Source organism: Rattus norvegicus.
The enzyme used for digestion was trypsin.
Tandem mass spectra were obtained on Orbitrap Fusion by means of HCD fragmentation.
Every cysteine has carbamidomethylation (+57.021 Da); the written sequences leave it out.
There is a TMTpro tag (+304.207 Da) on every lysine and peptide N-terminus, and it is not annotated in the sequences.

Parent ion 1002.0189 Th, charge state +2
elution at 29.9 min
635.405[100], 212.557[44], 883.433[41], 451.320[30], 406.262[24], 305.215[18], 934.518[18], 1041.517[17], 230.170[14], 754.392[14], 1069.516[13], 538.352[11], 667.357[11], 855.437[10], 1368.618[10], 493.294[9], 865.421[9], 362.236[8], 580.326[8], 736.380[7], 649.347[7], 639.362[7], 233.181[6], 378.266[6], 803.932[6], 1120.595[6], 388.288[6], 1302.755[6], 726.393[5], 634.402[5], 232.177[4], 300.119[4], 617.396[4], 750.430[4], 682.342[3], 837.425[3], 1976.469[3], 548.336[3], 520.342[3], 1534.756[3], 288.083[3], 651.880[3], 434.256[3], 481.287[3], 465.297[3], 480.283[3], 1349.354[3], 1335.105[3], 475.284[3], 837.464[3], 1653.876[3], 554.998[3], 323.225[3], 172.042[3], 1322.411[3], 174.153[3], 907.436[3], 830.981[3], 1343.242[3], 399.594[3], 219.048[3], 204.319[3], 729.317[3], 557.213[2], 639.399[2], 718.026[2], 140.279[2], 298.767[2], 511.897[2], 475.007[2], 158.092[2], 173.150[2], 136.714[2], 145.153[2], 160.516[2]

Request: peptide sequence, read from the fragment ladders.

The precursor is at m/z 1002.0189, its charge is 2+, and its neutral mass is 2002.023 Da.

y series (read from the C-terminus; start 19.018, water plus a proton):
y1 451.320: +432.302 = K(+304.21)
y2 538.352: +87.032 = S
y3 635.405: +97.053 = P
y4 750.430: +115.025 = D
y5 837.464: +87.034 = S
y6 934.518: +97.054 = P
y7 1120.595: +186.077 = W
From: last y ion; to: whole peptide (MH+); difference: 882.44 = a gap, not read here

b ions in order from the N-terminus, measured from a proton (1.007):
b1 406.262: +405.255 = T with the terminal +304.21
b2 493.294: +87.032 = S
b3 580.326: +87.032 = S
b4 667.357: +87.031 = S
b5 754.392: +87.035 = S
b6 883.433: +129.041 = E
b7 1069.516: +186.083 = W
b 1368.618: +299.102 = a gap, not read here
MH+ less water exceeds the last b ion by 616.40, corresponding to a gap, not read here

TSSSSEWPSDPSK is the matched peptide, and its calculated mass is 2002.014 Da.

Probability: 99%
Marked peaks: y1 (451.320); y2 (538.352); y3 (635.405); y4 (750.430); y5 (837.464); y6 (934.518); y7 (1120.595); b1 (406.262); b2 (493.294); b3 (580.326); b4 (667.357); b5 (754.392); b6 (883.433); b7 (1069.516); b10 (1368.618); y2-H2O (520.342); y3-H2O (617.396); b2-H2O (475.284); b4-H2O (649.347); b5-H2O (736.380); b6-H2O (865.421); a1 (378.266); a2 (465.297); a4 (639.362); a5 (726.393); a6 (855.437); a7 (1041.517); int(PSD) (300.119); tag ion (305.215)